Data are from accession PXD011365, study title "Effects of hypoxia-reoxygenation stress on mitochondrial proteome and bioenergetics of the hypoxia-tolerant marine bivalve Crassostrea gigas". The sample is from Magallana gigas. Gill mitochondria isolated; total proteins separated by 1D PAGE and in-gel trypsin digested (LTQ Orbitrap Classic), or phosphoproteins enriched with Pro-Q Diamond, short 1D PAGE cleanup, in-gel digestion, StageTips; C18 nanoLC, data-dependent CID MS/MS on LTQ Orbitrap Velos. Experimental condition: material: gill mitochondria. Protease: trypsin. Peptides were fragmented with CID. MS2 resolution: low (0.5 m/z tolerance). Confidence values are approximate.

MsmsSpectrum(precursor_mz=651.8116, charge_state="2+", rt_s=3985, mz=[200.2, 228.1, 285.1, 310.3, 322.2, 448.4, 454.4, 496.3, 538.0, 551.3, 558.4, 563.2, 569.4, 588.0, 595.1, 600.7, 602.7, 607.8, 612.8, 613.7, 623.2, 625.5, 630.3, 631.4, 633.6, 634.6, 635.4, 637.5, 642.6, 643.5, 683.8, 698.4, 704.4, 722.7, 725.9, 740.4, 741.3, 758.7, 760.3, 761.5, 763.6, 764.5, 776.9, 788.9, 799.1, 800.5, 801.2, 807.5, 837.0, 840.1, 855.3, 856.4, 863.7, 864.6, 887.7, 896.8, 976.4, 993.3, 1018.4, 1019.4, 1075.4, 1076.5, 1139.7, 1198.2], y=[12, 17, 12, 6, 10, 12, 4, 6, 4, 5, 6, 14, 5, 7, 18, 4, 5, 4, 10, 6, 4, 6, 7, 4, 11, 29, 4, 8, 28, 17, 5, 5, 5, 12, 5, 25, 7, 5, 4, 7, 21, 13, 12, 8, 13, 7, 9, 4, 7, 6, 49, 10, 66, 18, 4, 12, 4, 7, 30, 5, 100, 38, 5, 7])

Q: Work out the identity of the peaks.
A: a2 200.2, b2 228.1, b3 285.1, b4 448.4, y3 496.3, b5 563.2, precursor-18(2+) 642.6, y5 740.4, y5 isotope 741.3, y6 855.3, y6 isotope 856.4, b8-17 976.4, b8 993.3, y7 1018.4, y7 isotope 1019.4, y8 1075.4, y8 isotope 1076.5

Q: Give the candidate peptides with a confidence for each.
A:
#1 NLGYDPFWYK - very strong, 99%

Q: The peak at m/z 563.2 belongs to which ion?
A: The annotation at m/z 563.2 is b5, which stands for the first 5 residues (NLGYD), charge 1+.

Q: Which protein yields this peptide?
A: Dynein heavy chain 10, axonemal (CGI_10024887, K1R5R4), residues 2495 to 2504; the same sequence is also encoded elsewhere (other genes: 1).

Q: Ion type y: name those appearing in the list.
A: y3, y5, y6, y7 and y8.

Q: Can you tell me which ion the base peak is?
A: m/z 1075.4 = y8; the last 8 residues (GYDPFWYK), charge 1+.